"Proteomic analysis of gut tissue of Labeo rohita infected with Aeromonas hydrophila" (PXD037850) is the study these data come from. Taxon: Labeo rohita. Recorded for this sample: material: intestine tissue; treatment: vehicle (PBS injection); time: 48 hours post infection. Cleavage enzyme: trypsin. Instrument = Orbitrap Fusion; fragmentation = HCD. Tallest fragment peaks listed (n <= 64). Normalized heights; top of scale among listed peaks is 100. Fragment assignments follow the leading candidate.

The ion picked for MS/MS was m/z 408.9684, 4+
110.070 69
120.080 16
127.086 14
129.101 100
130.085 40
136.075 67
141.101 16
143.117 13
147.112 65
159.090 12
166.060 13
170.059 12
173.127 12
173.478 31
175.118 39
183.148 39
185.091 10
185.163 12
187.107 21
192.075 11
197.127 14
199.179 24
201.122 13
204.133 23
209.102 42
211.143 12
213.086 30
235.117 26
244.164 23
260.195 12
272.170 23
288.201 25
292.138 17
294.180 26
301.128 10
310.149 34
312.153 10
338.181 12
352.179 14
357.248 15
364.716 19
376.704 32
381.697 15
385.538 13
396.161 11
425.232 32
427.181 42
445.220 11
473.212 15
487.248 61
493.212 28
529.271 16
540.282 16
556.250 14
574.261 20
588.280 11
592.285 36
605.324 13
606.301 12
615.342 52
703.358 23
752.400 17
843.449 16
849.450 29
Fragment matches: 147.112 y1 +K, 260.195 y2 +L, 357.248 y3 +P, 615.342 y6 +GSN, 752.400 y7 +H, 376.704 y7 2+, 849.450 y8 +P, 425.232 y8 2+, 310.149 b3 +TAH, 473.212 b4 +Y, 574.261 b5 +T, 129.101 y1-H2O, 130.085 y1-NH3, 292.138 b3-H2O, 556.250 b5-H2O, 445.220 a4, 396.161 internal HGSN, 493.212 internal PHGSN, 110.070 imm(H), 136.075 imm(Y)
Peptide: TAHYTPLPHGSNPLK (99%)
PTMs: none
Calculated monoisotopic mass: 1631.8420 Da
Error: +1.5 ppm
Backbone bonds with an ion: 9 of 14
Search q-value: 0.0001